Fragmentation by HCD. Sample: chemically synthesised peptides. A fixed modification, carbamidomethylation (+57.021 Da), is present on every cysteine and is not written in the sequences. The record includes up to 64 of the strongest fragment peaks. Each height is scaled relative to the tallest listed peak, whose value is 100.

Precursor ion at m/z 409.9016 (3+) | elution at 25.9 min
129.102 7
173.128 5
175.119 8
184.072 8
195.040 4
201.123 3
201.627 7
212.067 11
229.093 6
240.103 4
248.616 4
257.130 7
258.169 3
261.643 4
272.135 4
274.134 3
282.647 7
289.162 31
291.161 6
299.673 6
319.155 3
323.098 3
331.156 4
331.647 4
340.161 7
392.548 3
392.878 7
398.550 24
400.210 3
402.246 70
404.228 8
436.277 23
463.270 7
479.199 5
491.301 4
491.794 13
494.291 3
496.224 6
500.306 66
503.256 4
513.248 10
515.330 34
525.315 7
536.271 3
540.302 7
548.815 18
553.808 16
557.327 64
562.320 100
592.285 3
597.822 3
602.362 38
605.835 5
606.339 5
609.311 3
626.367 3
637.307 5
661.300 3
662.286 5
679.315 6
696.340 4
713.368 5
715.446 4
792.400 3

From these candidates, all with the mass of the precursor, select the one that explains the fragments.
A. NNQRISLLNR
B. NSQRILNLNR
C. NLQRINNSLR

Candidate A.

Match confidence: near certain, 99%
Identified fragments:
| m/z | ion |
|---|---|
| 402.246 | y3+ |
| 500.306 | y8++ |
| 557.327 | y9++ |
| 602.362 | y5+ |
| 515.330 | y4+ |
| 289.162 | y2+ |
| 436.277 | y7++ |
| 548.815 | y9-NH3++ |
| 491.794 | y8-NH3++ |
| 212.067 | b2-NH3+ |
| 513.248 | b4+ |
| 175.119 | y1+ |
| 404.228 | precursor-NH3+++ |
| 257.130 | b4++ |
| 201.627 | y3++ |
| 229.093 | b2+ |
| 496.224 | b4-NH3+ |
| 173.128 | IS-CO internal |
| 713.368 | b6+ |
| 696.340 | b6-NH3+ |
| 715.446 | y6+ |
| 491.301 | y8-H2O++ |
| 248.616 | b4-NH3++ |
| 272.135 | y2-NH3+ |
| 258.169 | y4++ |
| 609.311 | b5-NH3+ |
| 201.123 | IS internal |